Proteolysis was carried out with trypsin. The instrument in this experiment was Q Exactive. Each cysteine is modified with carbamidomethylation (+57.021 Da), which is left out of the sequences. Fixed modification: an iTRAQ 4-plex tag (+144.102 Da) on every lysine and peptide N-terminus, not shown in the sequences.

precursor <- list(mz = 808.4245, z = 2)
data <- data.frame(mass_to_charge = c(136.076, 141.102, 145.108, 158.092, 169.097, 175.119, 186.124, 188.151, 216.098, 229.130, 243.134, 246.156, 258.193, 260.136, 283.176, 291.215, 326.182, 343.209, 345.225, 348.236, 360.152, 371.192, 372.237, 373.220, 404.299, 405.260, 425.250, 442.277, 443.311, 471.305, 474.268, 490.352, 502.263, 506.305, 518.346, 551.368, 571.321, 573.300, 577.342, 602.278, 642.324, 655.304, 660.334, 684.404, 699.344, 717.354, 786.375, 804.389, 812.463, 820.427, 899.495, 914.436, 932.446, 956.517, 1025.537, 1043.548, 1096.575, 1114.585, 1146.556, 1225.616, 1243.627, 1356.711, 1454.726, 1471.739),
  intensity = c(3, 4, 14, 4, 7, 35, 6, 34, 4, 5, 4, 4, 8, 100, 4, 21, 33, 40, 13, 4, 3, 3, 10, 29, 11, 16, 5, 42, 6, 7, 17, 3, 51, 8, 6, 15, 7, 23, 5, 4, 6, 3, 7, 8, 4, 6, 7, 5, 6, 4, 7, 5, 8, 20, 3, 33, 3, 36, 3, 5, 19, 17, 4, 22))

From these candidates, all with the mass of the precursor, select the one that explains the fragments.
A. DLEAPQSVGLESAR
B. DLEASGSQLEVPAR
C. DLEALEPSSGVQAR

B = DLEASGSQLEVPAR. The b and y ion matches total 10 for A, 21 for B and 10 for C.

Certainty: high, 99%
Matched peaks: 175.119 = y1 +R; 246.156 = y2 +A; 343.209 = y3 +P; 442.277 = y4 +V; 571.321 = y5 +E; 684.404 = y6 +L; 812.463 = y7 +Q; 899.495 = y8 +S; 956.517 = y9 +G; 1043.548 = y10 +S; 1114.585 = y11 +A; 1243.627 = y12 +E; 1356.711 = y13 +L; 260.136 = b1 +D; 373.220 = b2 +L; 502.263 = b3 +E; 573.300 = b4 +A; 660.334 = b5 +S; 717.354 = b6 +G; 804.389 = b7 +S; 932.446 = b8 +Q; 158.092 = y1-NH3; 229.130 = y2-NH3; 326.182 = y3-NH3; 425.250 = y4-NH3; 1025.537 = y10-H2O; 1096.575 = y11-H2O; 1225.616 = y12-H2O; 642.324 = b5-H2O; 699.344 = b6-H2O; 786.375 = b7-H2O; 914.436 = b8-H2O; 345.225 = a2; 474.268 = a3; 141.102 = int PA-CO; 169.097 = int PA; 216.098 = int SQ; 243.134 = int LE; 360.152 = int SGSQ; 371.192 = int QLE; 145.108 = tag ion